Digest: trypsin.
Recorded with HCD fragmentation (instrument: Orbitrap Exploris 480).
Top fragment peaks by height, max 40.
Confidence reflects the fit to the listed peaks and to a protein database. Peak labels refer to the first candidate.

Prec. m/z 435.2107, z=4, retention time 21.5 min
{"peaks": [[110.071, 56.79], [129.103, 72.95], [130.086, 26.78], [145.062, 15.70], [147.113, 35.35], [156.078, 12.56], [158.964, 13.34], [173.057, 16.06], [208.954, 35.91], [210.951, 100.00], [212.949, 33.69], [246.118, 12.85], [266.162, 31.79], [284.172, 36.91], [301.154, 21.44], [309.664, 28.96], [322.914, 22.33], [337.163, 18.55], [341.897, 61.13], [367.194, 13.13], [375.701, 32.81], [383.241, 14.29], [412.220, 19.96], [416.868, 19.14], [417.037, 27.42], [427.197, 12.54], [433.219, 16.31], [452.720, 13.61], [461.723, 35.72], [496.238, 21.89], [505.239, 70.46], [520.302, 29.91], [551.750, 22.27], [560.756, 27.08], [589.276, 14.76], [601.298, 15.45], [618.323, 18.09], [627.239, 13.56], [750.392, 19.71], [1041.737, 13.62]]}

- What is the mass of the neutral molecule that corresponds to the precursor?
  The m/z less the proton mass (1.00728), all multiplied by 4, is 1736.814 Da.

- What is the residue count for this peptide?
  Its length is 16 residues.

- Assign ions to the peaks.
  129.103 -> b2(2+); 505.239 -> y9(2+); 110.071 -> immonium H; 284.172 -> y2; 461.723 -> y8(2+); 147.113 -> y1; 375.701 -> y6(2+); 266.162 -> y2-H2O; 520.302 -> y4; 560.756 -> y10-NH3(2+); 130.086 -> y1-NH3; 496.238 -> y9-H2O(2+); 301.154 -> b6(2+); 412.220 -> b4-NH3; 750.392 -> y6; 337.163 -> y9(3+); 433.219 -> y7(2+); 173.057 -> internal GD; 145.062 -> internal SG; 601.298 -> b6; 383.241 -> y3; 452.720 -> y8-H2O(2+)

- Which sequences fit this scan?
  - KKGDDGQSGDTEHVHK (99%)

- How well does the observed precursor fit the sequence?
  Theoretical m/z = 435.2092, thus error = +3.4 ppm.